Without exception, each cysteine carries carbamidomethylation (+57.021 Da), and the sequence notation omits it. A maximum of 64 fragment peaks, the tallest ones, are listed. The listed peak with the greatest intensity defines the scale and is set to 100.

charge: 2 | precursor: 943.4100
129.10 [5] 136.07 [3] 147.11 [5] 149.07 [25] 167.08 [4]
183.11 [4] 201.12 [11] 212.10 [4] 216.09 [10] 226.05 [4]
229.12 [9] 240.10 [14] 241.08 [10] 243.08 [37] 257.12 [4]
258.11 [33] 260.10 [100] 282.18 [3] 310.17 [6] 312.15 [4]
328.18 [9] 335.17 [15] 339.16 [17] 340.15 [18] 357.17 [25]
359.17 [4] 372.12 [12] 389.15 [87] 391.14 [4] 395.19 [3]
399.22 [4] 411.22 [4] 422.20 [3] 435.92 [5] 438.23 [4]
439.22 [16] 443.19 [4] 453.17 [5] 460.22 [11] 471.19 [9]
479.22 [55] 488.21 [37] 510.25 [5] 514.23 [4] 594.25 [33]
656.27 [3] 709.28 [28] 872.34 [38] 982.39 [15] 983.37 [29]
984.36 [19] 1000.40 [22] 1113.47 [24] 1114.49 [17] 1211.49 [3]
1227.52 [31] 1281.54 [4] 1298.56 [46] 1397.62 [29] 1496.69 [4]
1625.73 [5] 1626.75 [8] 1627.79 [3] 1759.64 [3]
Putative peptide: MQEVVANLQYDDGSGMK with an M+1 precursor
Conf.: 90%
Modified residues: none; Formula: C78H125N21O29S2; Intensity explained: 79%; Bonds covered: 13 of 16; Protein's organism: Homo sapiens; Precursor neutral mass: 1884.805 Da (M+1 peak); Residues whose order the peaks leave open: M1-Q2, N7-L8, G15-M16
Annotation:
mz,ion
260.10,b2
389.15,b3
479.22,y5
1298.56,y12
872.34,y8
488.21,b4
243.08,b2-NH3
594.25,y6
258.11,int QE
1227.52,y11
983.37,y9-NH3
1397.62,y13
709.28,y7
357.17,int QEV
1000.40,y9
339.16,int QEV-H2O
982.39,y9-H2O
335.17,y3
240.10,int QE-H2O
372.12,b3-NH3
460.22,a4
201.12,int EV-CO
229.12,int EV
471.19,b4-NH3
328.18,int EVV
1626.75,y15 isotope
310.17,int EVV-H2O
147.11,y1
129.10,y1-H2O
1625.73,y15
399.22,int EVVA
1281.54,y12-NH3
1496.69,y14
422.20,y4
136.07,immonium Y

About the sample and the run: This sample is of Homo sapiens origin. Protease for the digest: trypsin. MS2 fragmentation method: HCD.